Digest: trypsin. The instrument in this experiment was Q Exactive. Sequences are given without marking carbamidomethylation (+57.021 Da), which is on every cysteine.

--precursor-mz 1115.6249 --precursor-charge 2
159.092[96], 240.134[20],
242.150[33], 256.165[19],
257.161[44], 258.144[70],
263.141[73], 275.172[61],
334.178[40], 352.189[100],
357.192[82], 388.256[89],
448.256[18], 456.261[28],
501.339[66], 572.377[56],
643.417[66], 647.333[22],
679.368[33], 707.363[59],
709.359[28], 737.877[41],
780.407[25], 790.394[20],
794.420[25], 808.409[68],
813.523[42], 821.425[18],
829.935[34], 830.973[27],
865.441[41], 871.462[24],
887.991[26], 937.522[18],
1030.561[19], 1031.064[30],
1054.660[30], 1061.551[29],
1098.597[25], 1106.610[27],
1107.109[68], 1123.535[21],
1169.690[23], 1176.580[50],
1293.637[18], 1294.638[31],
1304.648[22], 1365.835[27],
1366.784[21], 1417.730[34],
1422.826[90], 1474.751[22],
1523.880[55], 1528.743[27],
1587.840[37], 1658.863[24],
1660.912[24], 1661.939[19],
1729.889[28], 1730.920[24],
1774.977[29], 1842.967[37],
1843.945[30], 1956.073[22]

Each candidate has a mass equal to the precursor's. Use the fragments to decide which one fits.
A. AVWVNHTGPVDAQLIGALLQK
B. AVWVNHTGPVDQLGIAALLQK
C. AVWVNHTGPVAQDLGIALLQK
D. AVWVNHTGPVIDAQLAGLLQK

Select B (AVWVNHTGPVDQLGIAALLQK). Count the b and y ions that match: 27 for A, 35 for B, 25 for C and 22 for D.

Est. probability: 0.99
Peak identities: 159.092 = imm. W, 242.150 = internal QL, 256.165 = internal IAA, 257.161 = y2-H2O, 258.144 = y2-NH3, 275.172 = y2, 357.192 = b3, 388.256 = y3, 456.261 = b4, 501.339 = y4, 572.377 = y5, 643.417 = y6, 679.368 = a6, 707.363 = b6, 709.359 = b13++, 737.877 = b14++, 790.394 = b7-H2O, 794.420 = b15++, 808.409 = b7, 813.523 = y8, 821.425 = b16-NH3++, 829.935 = b16++, 830.973 = y16++, 865.441 = b8, 887.991 = y17++, 937.522 = y18++, 1030.561 = y19++, 1031.064 = y19++ M+1, 1054.660 = y10, 1061.551 = b10, 1106.610 = precursor-H2O++, 1107.109 = precursor-NH3++, 1169.690 = y11, 1176.580 = b11, 1304.648 = b12, 1417.730 = b13, 1422.826 = y14, 1474.751 = b14, 1523.880 = y15, 1587.840 = b15, 1658.863 = b16, 1660.912 = y16, 1729.889 = b17, 1774.977 = y17, 1842.967 = b18, 1956.073 = b19